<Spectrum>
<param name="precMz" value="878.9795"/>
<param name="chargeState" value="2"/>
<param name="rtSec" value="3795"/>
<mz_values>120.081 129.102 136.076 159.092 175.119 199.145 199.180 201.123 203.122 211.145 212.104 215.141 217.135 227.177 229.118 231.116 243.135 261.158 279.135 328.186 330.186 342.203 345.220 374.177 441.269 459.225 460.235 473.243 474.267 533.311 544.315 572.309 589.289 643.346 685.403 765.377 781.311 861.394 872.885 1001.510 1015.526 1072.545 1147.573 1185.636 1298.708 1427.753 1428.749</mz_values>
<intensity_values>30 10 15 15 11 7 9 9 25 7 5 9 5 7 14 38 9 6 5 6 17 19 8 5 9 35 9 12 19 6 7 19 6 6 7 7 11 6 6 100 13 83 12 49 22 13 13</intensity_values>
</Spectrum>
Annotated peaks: nothing assigned
Putative IDs: not identified
Observed mass: 1755.944 Da

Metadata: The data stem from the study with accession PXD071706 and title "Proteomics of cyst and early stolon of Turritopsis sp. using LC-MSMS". Sample details: organism: Turritopsis sp; material: cyst; treatment: mechanical injury. Proteolysis: trypsin. Note that the data were acquired on LTQ Orbitrap with HCD fragmentation.